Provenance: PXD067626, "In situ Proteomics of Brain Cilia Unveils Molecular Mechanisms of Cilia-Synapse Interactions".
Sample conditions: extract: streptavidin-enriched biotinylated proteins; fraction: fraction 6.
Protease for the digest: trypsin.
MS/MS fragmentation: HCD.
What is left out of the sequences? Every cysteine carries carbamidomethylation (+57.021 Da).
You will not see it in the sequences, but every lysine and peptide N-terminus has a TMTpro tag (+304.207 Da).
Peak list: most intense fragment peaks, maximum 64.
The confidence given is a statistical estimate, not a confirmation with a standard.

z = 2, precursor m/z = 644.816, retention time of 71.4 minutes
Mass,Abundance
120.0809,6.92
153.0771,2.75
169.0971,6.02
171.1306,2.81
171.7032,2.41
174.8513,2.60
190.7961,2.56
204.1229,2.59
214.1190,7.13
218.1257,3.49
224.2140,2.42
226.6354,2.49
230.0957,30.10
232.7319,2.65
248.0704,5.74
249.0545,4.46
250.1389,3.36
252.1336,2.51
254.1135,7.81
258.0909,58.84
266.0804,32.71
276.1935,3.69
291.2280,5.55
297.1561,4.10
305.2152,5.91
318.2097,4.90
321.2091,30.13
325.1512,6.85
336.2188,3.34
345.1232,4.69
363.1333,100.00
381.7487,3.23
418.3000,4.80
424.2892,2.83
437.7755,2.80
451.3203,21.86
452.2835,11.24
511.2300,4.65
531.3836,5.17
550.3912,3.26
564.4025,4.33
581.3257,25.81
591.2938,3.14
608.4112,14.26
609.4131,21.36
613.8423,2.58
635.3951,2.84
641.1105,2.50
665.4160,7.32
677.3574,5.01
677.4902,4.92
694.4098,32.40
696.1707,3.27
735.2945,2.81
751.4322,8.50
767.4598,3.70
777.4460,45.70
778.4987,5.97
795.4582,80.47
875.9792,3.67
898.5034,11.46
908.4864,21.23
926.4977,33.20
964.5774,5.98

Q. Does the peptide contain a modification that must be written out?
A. No, nothing to report.

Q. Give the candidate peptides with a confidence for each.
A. FELTMPCS
ID confidence: confident

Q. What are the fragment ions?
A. F immonium (120.0809) | internal-PC-CO (230.0957) | y2-H2O (248.0704) | internal-PC (258.0909) | y2 (266.0804) | whole tag (305.2152) | y3-H2O (345.1232) | y3 (363.1333) | a1 (424.2892) | b1 (452.2835) | b2 (581.3257) | b3 (694.4098) | a4 (767.4598) | b4-H2O (777.4460) | b4 (795.4582) | a5 (898.5034) | b5-H2O (908.4864) | b5 (926.4977)

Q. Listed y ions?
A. y2 and y3.

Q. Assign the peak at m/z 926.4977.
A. The signal at m/z 926.4977 corresponds to b5, namely the first 5 residues (FELTM), charge 1+.

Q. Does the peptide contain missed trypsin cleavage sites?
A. Zero.